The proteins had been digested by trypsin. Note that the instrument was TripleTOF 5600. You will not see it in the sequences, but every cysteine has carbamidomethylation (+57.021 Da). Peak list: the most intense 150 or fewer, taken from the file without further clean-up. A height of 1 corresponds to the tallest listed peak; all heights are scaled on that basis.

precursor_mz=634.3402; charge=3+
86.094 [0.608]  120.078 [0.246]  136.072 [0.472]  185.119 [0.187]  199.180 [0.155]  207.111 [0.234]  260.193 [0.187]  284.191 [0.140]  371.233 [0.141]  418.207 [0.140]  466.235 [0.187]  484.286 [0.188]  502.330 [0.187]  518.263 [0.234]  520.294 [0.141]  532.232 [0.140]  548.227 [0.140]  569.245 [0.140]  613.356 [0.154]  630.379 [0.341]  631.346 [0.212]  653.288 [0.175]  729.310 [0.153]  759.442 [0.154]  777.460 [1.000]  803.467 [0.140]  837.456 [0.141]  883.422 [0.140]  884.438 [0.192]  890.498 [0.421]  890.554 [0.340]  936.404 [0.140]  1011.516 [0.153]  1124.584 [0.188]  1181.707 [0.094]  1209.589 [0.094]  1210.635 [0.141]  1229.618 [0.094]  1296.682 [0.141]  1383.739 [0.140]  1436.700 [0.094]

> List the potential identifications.
ALVSFSDYQIFQELIK
Confidence in the match: 99%
Competing matches: n/a

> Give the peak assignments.
- Imm-L/I, 86.09
- Imm-F, 120.08
- y2, 260.19
- b4, 371.23
- y4, 502.33
- int IFQE, 518.26
- y5-NH3, 613.36
- y5, 630.38
- y6-H2O, 759.44
- y6, 777.46
- b8, 883.42
- y7, 890.55
- b10, 1124.58
- y10, 1296.68
- y11, 1383.74

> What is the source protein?
DNA-directed RNA polymerase I subunit RPA2 (POLR1B, Q9H9Y6), residues 255 to 270.

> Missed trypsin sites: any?
Count: 0.